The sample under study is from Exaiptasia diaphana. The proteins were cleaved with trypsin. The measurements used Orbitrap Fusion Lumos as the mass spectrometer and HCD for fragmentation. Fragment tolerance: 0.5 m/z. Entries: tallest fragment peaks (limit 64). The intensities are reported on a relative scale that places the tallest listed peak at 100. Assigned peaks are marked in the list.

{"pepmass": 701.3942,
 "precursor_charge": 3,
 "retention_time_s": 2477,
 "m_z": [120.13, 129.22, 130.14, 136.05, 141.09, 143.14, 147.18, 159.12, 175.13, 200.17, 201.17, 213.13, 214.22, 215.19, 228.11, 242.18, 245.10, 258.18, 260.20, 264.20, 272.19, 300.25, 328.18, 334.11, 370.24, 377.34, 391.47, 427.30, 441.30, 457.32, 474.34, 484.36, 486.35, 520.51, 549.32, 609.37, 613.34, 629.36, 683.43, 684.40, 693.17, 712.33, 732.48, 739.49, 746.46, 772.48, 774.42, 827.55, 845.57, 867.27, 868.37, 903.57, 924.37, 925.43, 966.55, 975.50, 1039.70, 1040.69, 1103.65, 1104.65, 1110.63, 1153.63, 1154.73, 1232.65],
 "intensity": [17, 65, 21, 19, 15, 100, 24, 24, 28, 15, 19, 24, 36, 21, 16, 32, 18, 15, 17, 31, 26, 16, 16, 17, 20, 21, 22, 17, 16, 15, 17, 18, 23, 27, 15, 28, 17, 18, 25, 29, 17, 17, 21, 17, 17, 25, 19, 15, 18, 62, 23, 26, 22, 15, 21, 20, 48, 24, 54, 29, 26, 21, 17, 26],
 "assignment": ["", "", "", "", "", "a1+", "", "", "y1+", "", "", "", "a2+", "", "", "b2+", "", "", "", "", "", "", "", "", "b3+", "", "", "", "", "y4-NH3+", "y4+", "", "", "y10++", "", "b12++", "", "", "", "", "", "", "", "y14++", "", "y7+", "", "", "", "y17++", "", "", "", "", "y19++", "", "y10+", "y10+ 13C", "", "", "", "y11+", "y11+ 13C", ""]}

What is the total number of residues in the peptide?
20 residues.

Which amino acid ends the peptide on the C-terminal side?
It is arginine (R).

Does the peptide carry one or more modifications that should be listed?
Reportable modification: yes; carbamidomethylation on the N-terminus.

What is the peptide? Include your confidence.
(cam)-LAQPGTPVKNPGLGLQAVER, good

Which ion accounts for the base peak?
m/z 143.14 is assigned as a1+, that is, the first residue (L), charge 1+, minus CO.

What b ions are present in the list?
b2, b3 and b12.